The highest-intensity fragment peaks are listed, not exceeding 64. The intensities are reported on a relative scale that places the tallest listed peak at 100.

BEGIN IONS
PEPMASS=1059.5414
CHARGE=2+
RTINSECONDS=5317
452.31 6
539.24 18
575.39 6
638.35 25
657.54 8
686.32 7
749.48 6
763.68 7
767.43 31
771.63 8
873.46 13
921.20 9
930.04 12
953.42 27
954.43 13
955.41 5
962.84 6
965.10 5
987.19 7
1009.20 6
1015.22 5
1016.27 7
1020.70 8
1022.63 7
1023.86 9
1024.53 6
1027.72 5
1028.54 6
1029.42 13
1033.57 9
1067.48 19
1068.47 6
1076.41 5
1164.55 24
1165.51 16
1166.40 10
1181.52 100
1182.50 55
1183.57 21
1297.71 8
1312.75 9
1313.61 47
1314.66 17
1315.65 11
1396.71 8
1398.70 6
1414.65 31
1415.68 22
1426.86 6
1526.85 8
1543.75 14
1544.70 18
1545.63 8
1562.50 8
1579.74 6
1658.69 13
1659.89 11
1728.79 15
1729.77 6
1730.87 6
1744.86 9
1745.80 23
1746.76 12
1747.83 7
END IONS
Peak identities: 452.31 (y4), 539.24 (y5), 638.35 (y6), 657.54 (y11 2+), 686.32 (b7-H2O), 749.48 (y7-H2O), 767.43 (y7), 873.46 (y15 2+), 930.04 (y16 2+), 953.42 (y8), 954.43 (y8 iso1), 1033.57 (b10-H2O), 1067.48 (y9), 1068.47 (y9 iso1), 1164.55 (y10-NH3), 1165.51 (b11), 1166.40 (b11 iso1), 1181.52 (y10), 1182.50 (y10 iso1), 1313.61 (y11), 1314.66 (y11 iso1), 1396.71 (y12-H2O), 1414.65 (y12), 1415.68 (y12 iso1), 1526.85 (y13-NH3), 1543.75 (y13), 1579.74 (b14), 1658.69 (y14), 1728.79 (y15-NH3), 1729.77 (y15-NH3 iso1), 1745.80 (y15), 1746.76 (y15 iso1)
Hits:
1) TSALSDETK(+4)NNWEVSALSR(+6) (confidence 0.99)
Mods: a SILAC label on K9 and a heavy SILAC label on R19
Monoisotopic mass: 2117.0634 Da
Precursor mass error: +2.3 ppm
Matched intensity: 71%
Backbone bonds with an ion: 13 of 18
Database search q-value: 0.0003
Protein's organism: Homo sapiens
Precursor neutral mass: 2117.068 Da

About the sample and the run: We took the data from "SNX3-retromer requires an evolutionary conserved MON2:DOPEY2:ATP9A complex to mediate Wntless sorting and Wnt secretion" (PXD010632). Source organism: Homo sapiens. The sample: strain: RPE-1; material: cell lysate; extract: GFP nanotrap immunoprecipitation; silac channels: GFP (light), GFP-SNX3 (medium), GFP-SNX12 (heavy). Digestion protease: trypsin. Instrument: LTQ Orbitrap Velos, CID. Fragment tolerance: 0.5 m/z.